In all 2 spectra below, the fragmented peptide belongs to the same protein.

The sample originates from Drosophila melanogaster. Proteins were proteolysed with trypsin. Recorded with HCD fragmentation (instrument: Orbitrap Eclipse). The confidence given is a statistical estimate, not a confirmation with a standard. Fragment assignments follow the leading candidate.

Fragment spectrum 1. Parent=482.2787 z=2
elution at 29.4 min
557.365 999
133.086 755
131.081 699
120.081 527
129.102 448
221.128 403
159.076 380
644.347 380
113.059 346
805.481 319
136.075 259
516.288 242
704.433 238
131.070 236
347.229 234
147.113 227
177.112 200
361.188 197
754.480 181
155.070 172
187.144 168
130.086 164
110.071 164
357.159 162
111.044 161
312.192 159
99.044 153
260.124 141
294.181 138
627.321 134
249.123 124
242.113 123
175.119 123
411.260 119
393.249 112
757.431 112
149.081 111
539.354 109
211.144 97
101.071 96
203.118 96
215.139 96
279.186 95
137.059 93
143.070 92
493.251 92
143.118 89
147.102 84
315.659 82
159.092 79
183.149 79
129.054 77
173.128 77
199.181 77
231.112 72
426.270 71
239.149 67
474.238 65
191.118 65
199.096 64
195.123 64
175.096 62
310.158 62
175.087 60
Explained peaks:
557.365  y5
131.081  a2
120.081  immonium F
129.102  y1-H2O
159.076  b2
805.481  y7
704.433  y6
347.229  y3
147.113  y1
130.086  y1-NH3
312.192  int. PLT
260.124  b3
294.181  int. PLT-H2O
242.113  b3-H2O
411.260  int. PLTV
539.354  y5-H2O
279.186  y5++
Likeliest peptide: SATFPLTVK - secure, 99%

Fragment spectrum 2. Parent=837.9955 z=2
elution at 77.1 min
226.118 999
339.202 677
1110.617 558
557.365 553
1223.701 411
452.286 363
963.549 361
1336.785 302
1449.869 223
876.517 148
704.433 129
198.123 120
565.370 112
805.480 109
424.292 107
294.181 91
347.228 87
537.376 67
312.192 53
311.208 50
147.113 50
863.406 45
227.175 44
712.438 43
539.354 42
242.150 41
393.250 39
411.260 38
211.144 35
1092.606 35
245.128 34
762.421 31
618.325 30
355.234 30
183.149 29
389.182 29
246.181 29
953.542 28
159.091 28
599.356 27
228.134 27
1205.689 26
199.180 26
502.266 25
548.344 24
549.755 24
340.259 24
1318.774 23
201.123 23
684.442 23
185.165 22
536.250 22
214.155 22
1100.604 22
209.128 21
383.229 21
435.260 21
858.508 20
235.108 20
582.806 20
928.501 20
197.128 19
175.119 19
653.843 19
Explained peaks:
226.118  b2
339.202  b3
1110.617  y10
557.365  y5
1223.701  y11
452.286  b4
963.549  y9
1336.785  y12
1449.869  y13
876.517  y8
704.433  y6
198.123  a2
565.370  b5
805.480  y7
424.292  a4
294.181  int. PLT-H2O
347.228  y3
537.376  a5
312.192  int. PLT
311.208  a3
147.113  y1
227.175  int. IL
712.438  b6
539.354  y5-H2O
242.150  int. QI
411.260  int. PLTV
211.144  int. PL
1092.606  y10-H2O
245.128  int. FP
355.234  int. QIL
183.149  int. PL-CO
246.181  y2
953.542  b9-H2O
1205.689  y11-H2O
199.180  int. IL-CO
548.344  b5-NH3
340.259  int. ILL
1318.774  y12-H2O
201.123  int. TV
684.442  a6
214.155  int. QI-CO
1100.604  b10-H2O
435.260  b4-NH3
858.508  y8-H2O
235.108  int. FS
Likeliest peptide: PQILLFSATFPLTVK - secure, 99%

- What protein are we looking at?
  ATP-dependent RNA helicase me31b (me31B, P23128).

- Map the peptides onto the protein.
  PQILLFSATFPLTVK (232-246), SATFPLTVK (238-246).

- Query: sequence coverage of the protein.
  The covered part amounts to 15 of 459 residues (3%).